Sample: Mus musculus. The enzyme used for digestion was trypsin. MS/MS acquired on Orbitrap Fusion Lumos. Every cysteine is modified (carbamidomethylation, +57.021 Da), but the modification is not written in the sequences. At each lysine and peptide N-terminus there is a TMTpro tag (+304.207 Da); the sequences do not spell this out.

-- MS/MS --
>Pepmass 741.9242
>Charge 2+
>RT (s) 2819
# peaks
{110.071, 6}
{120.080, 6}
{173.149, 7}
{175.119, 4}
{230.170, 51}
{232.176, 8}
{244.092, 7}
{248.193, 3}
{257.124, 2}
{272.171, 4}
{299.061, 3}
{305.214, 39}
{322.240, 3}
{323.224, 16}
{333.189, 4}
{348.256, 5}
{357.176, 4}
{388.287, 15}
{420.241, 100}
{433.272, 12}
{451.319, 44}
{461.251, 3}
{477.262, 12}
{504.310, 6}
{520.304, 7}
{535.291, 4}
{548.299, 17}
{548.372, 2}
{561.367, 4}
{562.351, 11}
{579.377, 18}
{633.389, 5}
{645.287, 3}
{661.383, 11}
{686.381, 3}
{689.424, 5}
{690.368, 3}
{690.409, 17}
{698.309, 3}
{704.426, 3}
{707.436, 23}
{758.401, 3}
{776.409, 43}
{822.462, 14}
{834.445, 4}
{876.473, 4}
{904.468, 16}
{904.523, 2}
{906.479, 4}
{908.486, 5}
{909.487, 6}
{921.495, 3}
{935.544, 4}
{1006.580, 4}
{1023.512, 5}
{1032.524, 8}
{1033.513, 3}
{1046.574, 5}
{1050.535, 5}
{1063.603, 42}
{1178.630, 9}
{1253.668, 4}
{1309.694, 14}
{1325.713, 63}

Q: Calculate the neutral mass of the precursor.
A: That works out to 1481.834 Da: (m/z − 1.00728) × 2.

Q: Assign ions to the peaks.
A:
m/z 244.09: int. DQ
m/z 257.12: int. QQ
m/z 305.21: tag ion
m/z 357.18: int. LDQ
m/z 420.24: b1
m/z 451.32: y1
m/z 477.26: b2
m/z 520.30: a3
m/z 548.30: b3
m/z 561.37: y2-H2O
m/z 562.35: y2-NH3
m/z 579.38: y2
m/z 633.39: a4
m/z 661.38: b4
m/z 689.42: y3-H2O
m/z 690.41: y3-NH3
m/z 707.44: y3
m/z 758.40: b5-H2O
m/z 776.41: b5
m/z 822.46: y4
m/z 876.47: a6
m/z 904.47: b6
m/z 935.54: y5
m/z 1006.58: y6
m/z 1032.52: b7
m/z 1046.57: y7-NH3
m/z 1063.60: y7

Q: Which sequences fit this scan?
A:
  N[+0.9840]GALDQQK (prob. 99%)

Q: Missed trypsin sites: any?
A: Missed sites: 0.

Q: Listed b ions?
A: b1, b2, b3, b4, b5, b6 and b7.